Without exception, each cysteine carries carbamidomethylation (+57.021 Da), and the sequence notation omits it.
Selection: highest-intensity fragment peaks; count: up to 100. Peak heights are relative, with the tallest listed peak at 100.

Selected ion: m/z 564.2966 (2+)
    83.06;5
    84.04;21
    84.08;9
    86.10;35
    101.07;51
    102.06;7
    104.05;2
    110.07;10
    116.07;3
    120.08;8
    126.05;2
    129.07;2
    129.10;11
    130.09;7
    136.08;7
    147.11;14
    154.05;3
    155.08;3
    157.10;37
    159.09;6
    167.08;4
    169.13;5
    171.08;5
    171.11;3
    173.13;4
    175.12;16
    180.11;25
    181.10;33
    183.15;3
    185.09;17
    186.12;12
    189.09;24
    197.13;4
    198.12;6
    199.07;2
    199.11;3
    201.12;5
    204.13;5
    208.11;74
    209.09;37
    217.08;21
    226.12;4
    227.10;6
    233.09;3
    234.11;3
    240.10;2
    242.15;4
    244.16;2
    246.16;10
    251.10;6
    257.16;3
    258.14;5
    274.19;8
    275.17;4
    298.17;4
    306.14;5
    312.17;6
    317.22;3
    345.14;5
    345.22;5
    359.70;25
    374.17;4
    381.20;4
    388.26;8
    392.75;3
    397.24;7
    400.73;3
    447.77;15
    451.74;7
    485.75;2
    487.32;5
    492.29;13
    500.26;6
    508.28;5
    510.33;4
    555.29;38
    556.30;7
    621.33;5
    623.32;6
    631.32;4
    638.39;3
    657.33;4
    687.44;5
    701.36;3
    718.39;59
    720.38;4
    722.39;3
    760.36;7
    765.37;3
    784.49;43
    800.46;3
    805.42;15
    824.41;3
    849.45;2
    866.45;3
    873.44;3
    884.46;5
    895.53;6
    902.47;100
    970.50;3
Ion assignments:
* 84.04 = Imm-E-H2O
* 101.07 = a1
* 102.06 = Imm-E
* 120.08 = Imm-F
* 157.10 = int(PS-CO)
* 167.08 = int(PS-H2O)
* 171.11 = int(VA)
* 175.12 = y1
* 185.09 = int(PS)
* 198.12 = a2
* 199.11 = int(PE-CO)
* 208.11 = b2-H2O
* 209.09 = b2-NH3
* 226.12 = b2
* 227.10 = int(PE)
* 246.16 = y2
* 306.14 = b3-NH3
* 345.22 = y3
* 359.70 = y6++
* 374.17 = int(PEF)
* 451.74 = y8++
* 492.29 = y4
* 500.26 = y9++
* 555.29 = parent-H2O++
* 621.33 = y5
* 657.33 = int(PSPEFV)
* 701.36 = y6-NH3
* 718.39 = y6
* 805.42 = y7
* 884.46 = y8-H2O
* 902.47 = y8
Peptide matches: {"QPPSPEFVAR": "99%"}
Modified residues: none
Molecular formula: C51H78N14O15
Calculated mass: 1126.5771 Da
Cleavages seen: 9 of 9
Measured neutral mass: 1126.579 Da
Order taken from the database: none

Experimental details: The sample was obtained from Homo sapiens. Experimental condition: run type: fraction series; strain: Hep3B; material: cells; health: hepatocellular carcinoma; method: Q Exactive, data-dependent LC-MS/MS; fraction: fraction 23. Fragment ions were generated by HCD.